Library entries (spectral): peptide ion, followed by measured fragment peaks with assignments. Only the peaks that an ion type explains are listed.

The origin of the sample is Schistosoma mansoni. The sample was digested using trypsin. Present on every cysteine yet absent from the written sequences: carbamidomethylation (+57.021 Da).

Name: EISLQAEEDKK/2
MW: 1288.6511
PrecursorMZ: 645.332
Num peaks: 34
101.071 14 immonium Q
102.055 13 a1
129.102 36 y1-H2O
130.086 6 y1-NH3
147.113 12 y1
173.128 32 internal-IS-CO
201.087 7 internal-AE
201.123 18 internal-IS
215.139 100 a2
225.123 15 b2-H2O
242.150 5 internal-LQ
244.128 12 internal-DK
257.196 5 y2-H2O
275.207 31 y2
312.154 28 b3-H2O
329.182 7 internal-SLQ
330.164 8 b3
373.169 4 internal-EDK
390.233 11 y3
400.218 6 internal-SLQA
415.206 4 y7-H2O++
425.238 4 b4-H2O
445.155 5 internal-AEED
501.266 5 y4-H2O
519.276 12 y4
630.312 3 y5-H2O
648.318 12 y5
701.340 4 y6-H2O
719.356 38 y6
829.405 8 y7-H2O
830.390 42 y7-NH3
847.414 18 y7
960.497 15 y8
1047.531 48 y9
Assignment confidence: near certain

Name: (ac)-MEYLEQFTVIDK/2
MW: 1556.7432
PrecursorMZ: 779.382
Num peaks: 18
120.081 27 immonium F
129.102 31 y1-H2O
136.076 74 immonium Y
146.063 40 a1
147.112 19 y1
174.058 72 b1
201.123 8 internal-TV
258.108 11 internal-EQ
262.140 37 y2
303.100 100 b2
375.224 33 y3
438.168 22 a3
466.164 45 b3
474.292 14 y4
575.343 15 y5
579.250 13 b4
722.408 14 y6
979.513 22 y8
Assignment confidence: near certain

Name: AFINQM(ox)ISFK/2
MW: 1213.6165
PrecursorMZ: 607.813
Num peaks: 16
84.081 20 immonium K-NH3
86.097 100 immonium L/I
87.056 5 immonium N
101.071 9 immonium Q
120.081 72 immonium F
129.102 25 y1-H2O
130.086 13 y1-NH3
147.113 17 y1
191.117 23 a2
219.113 10 b2
294.181 3 y2
381.212 6 y3
390.142 2 internal-NQM(ox)
819.432 8 y7-CH4SO
883.427 3 y7
932.520 3 y8-CH4SO
Assignment confidence: near certain

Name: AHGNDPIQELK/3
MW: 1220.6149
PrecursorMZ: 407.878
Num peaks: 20
86.097 100 immonium L/I
88.040 3 immonium D
102.055 10 immonium E
110.071 16 immonium H
129.102 31 y1-H2O
130.086 17 y1-NH3
147.113 25 y1
209.104 11 b2
260.196 8 y2
353.182 3 internal-IQE-H2O
371.189 3 internal-IQE
371.231 3 y3-H2O
380.166 4 b4
424.157 3 internal-HGND
477.182 5 b5-H2O
495.194 16 b5
499.285 4 y4-H2O
500.271 6 y4-NH3
517.297 5 y4
592.246 5 b6
Assignment confidence: near certain

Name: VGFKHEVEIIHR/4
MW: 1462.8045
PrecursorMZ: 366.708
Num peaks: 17
102.055 14 immonium E
110.072 47 immonium H
112.087 2 immonium R-NH3
120.081 100 immonium F
129.102 46 a2
158.092 3 y1-NH3
175.119 55 y1
201.123 5 internal-EV-CO
229.118 5 internal-EV
251.149 3 internal-IH
267.109 10 internal-HE
295.152 5 y2-NH3
312.178 41 y2
425.262 44 y3
538.347 30 y4
667.388 29 y5
895.496 6 y7
Assignment confidence: near certain